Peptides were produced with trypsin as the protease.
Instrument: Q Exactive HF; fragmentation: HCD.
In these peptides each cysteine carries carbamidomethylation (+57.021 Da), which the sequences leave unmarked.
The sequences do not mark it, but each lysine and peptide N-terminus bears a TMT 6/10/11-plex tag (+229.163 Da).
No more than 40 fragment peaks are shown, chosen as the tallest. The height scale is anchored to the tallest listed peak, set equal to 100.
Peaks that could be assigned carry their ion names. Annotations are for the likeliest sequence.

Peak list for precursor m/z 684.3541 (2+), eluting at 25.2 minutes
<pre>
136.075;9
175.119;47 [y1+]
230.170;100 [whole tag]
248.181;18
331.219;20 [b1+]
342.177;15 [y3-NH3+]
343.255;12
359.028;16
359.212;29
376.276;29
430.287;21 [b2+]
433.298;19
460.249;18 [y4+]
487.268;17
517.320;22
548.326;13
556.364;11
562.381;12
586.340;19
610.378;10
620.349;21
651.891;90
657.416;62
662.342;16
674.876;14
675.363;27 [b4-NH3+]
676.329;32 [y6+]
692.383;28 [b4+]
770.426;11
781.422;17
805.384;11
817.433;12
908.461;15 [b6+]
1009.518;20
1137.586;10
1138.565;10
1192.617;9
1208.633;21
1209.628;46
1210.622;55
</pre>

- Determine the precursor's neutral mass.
  1366.694 Da. Working: subtract the proton mass 1.00728 from the m/z, then multiply by 2.

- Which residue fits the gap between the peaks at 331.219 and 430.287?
  A gap of 99.068 fits valine (V), residue mass 99.068.

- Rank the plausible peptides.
  TVFN[Deamidated]SETPSR [0.98]

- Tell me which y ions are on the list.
  y1, y4 and y6.

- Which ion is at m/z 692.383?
  m/z 692.383 is due to b4+, that is, the first 4 residues (TVFN), charge 1+.

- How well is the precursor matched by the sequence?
  The calculated m/z is 684.3539, so the error is +0.4 ppm.